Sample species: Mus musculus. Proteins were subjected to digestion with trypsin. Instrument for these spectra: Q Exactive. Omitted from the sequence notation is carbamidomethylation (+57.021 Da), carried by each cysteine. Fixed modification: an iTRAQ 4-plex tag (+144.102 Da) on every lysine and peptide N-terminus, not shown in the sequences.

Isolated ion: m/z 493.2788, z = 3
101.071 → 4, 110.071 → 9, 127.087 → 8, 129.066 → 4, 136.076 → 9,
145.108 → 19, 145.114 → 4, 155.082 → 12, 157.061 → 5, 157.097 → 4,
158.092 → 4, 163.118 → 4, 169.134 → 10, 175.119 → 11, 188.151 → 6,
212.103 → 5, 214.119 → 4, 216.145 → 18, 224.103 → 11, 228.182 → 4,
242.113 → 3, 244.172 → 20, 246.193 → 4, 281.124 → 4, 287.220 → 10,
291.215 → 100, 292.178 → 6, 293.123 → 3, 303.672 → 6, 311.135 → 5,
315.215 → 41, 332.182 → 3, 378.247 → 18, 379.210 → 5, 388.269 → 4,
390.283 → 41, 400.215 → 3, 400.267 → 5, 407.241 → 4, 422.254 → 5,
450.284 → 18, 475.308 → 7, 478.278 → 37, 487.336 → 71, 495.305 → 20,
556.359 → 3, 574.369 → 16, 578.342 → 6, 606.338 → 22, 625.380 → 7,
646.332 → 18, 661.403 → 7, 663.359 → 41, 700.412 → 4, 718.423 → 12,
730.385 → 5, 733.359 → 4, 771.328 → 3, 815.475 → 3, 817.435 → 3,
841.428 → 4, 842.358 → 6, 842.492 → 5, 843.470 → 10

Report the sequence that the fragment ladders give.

Precursor: m/z 493.2788; charge: 3+; neutral mass: 1476.815 Da.

y ions read from the C-terminal end; the starting point is water plus a proton (19.018):
y1 291.215: +272.197 = K(+144.10)
y2 390.283: +99.068 = V
y3 487.336: +97.053 = P
y4 574.369: +87.033 = S
y5 661.403: +87.034 = S
y6 718.423: +57.020 = G
y7 815.475: +97.052 = P
Step from the last y ion to MH+: 662.35 = a stretch of undetermined residues

b series, read from the N-terminus, beginning at a proton (1.007):
b1 216.145: +215.138 = A with the terminal +144.10
b2 315.215: +99.070 = V
b3 478.278: +163.063 = Y
b4 606.338: +128.060 = Q
b5 663.359: +57.021 = G
b7 817.435: +154.076 = perhaps G + P (order unknown)

The peptide in the match is AVYQGPGSSPVK, at 1476.818 Da by calculation.

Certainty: confident, 99%
Explained peaks: {"101.071": "imm. Q", "127.087": "int GP-CO", "136.076": "imm. Y", "145.108": "cleaved tag", "155.082": "int GP", "188.151": "a1", "212.103": "int GPG", "216.145": "b1", "224.103": "int PGS-H2O", "242.113": "int PGS", "244.172": "y3++", "287.220": "a2", "291.215": "y1", "315.215": "b2", "390.283": "y2", "450.284": "a3", "478.278": "b3", "487.336": "y3", "556.359": "y4-H2O", "574.369": "y4", "578.342": "a4", "606.338": "b4", "646.332": "b5-NH3", "661.403": "y5", "663.359": "b5", "700.412": "y6-H2O", "718.423": "y6", "815.475": "y7", "817.435": "b7"}